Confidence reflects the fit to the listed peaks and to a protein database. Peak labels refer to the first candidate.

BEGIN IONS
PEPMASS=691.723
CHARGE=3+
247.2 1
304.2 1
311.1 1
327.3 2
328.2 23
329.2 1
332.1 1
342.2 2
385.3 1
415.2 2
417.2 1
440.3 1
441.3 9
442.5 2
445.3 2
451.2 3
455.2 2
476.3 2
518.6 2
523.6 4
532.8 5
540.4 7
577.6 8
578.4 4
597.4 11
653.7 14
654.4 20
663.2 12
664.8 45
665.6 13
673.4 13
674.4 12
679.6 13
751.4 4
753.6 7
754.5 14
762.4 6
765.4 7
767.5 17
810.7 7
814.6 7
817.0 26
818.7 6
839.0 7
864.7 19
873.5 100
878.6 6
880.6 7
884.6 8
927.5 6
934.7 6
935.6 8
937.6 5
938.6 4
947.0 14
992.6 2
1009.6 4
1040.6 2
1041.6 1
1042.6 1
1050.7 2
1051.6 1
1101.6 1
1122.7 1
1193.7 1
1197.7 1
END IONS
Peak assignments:
y2	328.2
y3	441.3
y4	540.4
y5	654.4
y6	767.5
y7	880.6
y8	1009.6
y9	1122.7
y16^2	937.6
b9^2	476.3
b10^2	532.8
b11^2	597.4
b12^2	653.7
b15^2	817.0
b16^2	873.5
b17^2	947.0
b16-18^2	864.7
Likeliest peptide: AQHQQALSSLELLNVLFR[Label:13C(6)] (0.99)
Mods: a heavy SILAC label on R18
Calculated mass: 2072.1474 Da
Bonds covered: 10 of 17
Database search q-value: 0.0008
Source protein: Myb-binding protein 1A (MYBBP1A, Q9BQG0)
Taxon: Homo sapiens
Neutral mass: 2072.147 Da
Order not shown by the fragments: A1-Q2, H3-S9

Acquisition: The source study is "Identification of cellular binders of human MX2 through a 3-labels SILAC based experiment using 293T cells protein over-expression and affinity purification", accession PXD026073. Organism(s): Homo sapiens. The digestion used trypsin. Recorded on LTQ Orbitrap Velos. MS2 resolution: low (0.5 m/z tolerance).